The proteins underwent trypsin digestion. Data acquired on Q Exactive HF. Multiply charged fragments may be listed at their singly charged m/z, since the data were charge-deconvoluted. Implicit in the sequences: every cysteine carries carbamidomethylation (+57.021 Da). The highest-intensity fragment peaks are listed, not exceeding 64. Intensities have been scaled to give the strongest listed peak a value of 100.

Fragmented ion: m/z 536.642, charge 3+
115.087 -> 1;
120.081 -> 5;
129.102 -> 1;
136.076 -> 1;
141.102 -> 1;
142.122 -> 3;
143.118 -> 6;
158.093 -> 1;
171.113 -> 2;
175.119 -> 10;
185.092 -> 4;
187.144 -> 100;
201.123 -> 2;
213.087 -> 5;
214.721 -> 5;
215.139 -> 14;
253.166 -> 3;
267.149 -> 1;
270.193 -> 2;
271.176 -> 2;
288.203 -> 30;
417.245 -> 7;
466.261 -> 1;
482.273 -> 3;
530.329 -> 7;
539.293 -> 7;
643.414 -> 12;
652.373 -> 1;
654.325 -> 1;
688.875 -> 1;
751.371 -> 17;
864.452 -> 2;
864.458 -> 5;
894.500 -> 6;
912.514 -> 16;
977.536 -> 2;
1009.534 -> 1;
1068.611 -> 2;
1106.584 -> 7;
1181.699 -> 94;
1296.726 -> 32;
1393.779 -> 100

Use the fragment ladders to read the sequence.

Given a precursor m/z of 536.642 and a charge of 3+, the neutral mass equals 1606.904 Da.

y series, read from the C-terminus, starting from water plus a proton (19.018):
y1 175.119: +156.101 = R
y2 288.203: +113.084 = L/I
y3 417.245: +129.042 = E
y4 530.329: +113.084 = L/I
y5 643.414: +113.085 = L/I
y? 912.514: +269.100 = an unassigned stretch
y? 1068.611: +156.097 = R
y? 1181.699: +113.088 = L/I
y? 1296.726: +115.027 = D
y? 1393.779: +97.053 = P
MH+ exceeds the last y ion by 214.13, corresponding to a gap (could be L/I + T, in either order)

Putting the steps together: [214.13]PDLR[269.100]LLELR. This is not a full sequence. L = Leu or Ile.

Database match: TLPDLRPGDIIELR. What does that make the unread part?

TL weighs 214.132, for the gap of 214.13.
PGD weighs 269.101, for the gap of 269.100.
Whole peptide: calculated 1606.904 Da, measured 1606.904.

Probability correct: 99%
Peaks accounted for:
ion	m/z
y12	1393.779
a2	187.144
y10	1181.699
y11	1296.726
y2	288.203
y8	912.514
b2	215.139
y5	643.414
y1	175.119
y3	417.245
y4	530.329
y8-H2O	894.500
int PD	213.087
int PD-CO	185.092
int PDLR	482.273
y9	1068.611
y2-H2O	270.193
y2-NH3	271.176
y12-NH3²⁺	688.875
y1-NH3	158.093